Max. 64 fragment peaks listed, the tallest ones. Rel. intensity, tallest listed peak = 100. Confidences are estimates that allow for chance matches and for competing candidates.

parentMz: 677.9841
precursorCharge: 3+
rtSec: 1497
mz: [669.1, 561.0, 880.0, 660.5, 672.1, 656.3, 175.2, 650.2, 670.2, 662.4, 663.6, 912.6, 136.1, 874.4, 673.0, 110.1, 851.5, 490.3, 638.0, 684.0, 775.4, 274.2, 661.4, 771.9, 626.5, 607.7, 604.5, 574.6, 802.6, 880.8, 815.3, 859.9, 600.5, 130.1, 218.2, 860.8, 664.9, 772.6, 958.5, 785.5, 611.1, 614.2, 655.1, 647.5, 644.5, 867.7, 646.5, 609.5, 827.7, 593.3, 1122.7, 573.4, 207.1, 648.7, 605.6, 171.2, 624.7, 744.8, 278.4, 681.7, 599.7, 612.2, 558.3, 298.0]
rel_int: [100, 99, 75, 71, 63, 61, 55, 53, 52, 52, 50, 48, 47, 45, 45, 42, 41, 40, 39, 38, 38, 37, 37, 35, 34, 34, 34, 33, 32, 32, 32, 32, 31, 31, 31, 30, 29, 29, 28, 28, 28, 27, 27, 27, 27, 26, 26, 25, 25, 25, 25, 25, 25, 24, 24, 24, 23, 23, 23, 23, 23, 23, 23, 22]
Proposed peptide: RRLEETYGDSYGDSEVR (confidence 99%)
Modified residues: none
Elemental formula: C84H130N26O33
Theoretical neutral mass: 2030.9294 Da
Bonds covered: 9 of 16
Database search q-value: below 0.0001
Taxon: Toxoplasma gondii
Peak identities:
- 136.1: Y immonium
- 175.2: y1
- 274.2: y2
- 278.4: b4++
- 490.3: y4
- 561.0: b9++
- 604.5: b10++
- 624.7: y11++
- 662.4: y6
- 672.1: parent-H2O+++
- 771.9: b13++
- 785.5: b6
- 815.3: b14++
- 880.0: b15++
- 912.6: y8

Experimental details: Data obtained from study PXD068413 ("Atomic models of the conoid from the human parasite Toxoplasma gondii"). This sample is of Toxoplasma gondii origin. Protease for the digest: trypsin. What were the spectra measured on? Orbitrap Eclipse. Fragment masses are of low resolution, good to about 0.5 m/z.